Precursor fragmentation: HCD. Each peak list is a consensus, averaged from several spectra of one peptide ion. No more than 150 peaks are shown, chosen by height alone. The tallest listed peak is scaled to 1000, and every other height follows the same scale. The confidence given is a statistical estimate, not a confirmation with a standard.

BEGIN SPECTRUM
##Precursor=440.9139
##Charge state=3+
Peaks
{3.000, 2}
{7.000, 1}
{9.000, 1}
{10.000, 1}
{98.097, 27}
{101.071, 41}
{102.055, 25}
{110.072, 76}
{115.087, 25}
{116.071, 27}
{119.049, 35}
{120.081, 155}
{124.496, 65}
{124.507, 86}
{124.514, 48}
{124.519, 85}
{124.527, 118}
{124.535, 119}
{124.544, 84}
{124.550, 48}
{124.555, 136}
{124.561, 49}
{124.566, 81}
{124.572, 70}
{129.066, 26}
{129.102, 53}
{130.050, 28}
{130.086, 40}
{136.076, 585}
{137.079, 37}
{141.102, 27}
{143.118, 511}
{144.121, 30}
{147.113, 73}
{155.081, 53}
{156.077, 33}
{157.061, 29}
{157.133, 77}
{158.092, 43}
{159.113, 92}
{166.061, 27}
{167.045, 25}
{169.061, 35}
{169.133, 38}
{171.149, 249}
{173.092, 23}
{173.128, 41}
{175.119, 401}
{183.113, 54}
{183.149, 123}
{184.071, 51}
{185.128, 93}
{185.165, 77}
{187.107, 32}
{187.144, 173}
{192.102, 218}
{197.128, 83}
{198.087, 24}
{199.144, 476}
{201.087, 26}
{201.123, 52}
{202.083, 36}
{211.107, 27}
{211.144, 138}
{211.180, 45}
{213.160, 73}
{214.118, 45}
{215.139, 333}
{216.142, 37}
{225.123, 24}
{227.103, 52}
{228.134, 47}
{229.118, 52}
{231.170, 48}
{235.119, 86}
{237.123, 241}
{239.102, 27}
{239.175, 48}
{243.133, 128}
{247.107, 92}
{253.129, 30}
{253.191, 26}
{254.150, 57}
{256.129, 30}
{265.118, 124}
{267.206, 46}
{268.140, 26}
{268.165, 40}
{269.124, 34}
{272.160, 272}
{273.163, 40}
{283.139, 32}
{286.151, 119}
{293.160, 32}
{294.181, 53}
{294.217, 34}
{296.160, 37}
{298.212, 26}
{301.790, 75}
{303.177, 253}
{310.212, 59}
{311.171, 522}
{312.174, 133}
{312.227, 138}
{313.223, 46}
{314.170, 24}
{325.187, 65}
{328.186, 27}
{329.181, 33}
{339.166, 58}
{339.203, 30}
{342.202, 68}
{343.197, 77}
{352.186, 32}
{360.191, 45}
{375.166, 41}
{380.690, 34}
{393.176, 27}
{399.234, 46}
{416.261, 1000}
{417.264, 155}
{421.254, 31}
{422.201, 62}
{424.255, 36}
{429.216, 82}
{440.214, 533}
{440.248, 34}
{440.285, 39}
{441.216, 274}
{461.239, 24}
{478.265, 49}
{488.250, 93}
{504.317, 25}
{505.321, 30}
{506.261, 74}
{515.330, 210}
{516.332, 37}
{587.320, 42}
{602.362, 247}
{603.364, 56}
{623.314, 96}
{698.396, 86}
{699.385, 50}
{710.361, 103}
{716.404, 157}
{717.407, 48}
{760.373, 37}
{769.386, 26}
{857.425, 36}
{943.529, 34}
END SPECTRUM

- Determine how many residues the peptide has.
  12 residues.

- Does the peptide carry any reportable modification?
  No.

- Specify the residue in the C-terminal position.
  The residue is arginine (R).

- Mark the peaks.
  175.12 [y1 +R]; 303.18 [y2 +Q]; 416.26 [y3 +I]; 515.33 [y4 +V]; 602.36 [y5 +S]; 716.40 [y6 +N]; 943.53 [y9 +GAV]; 265.12 [b2 +YT]; 506.26 [b5 +LGA]; 158.09 [y1-NH3]; 286.15 [y2-NH3]; 399.23 [y3-NH3]; 698.40 [y6-H2O]; 699.39 [y6-NH3]; 247.11 [b2-H2O]; 360.19 [b3-H2O]; 488.25 [b5-H2O]; 587.32 [b6-H2O]; 237.12 [a2]; 478.27 [a5]; 228.13 [GAV internal]; 254.15 [TLG-H2O internal]; 272.16 [TLG internal]; 343.20 [TLGA internal]; 101.07 [Q immonium]; 136.08 [Y immonium]; 137.08 [Y immonium isotope]; 273.16 [TLG internal isotope]; 417.26 [y3 isotope]; 516.33 [y4 isotope]; 603.36 [y5 isotope]; 717.41 [y6 isotope]

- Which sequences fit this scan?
  * YTLGAVNSVIQR - 0.99

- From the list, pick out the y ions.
  y1, y2, y3, y4, y5, y6 and y9.

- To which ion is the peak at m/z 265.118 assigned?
  At m/z 265.118: b2, corresponding to the first 2 residues (YT), charge 1+.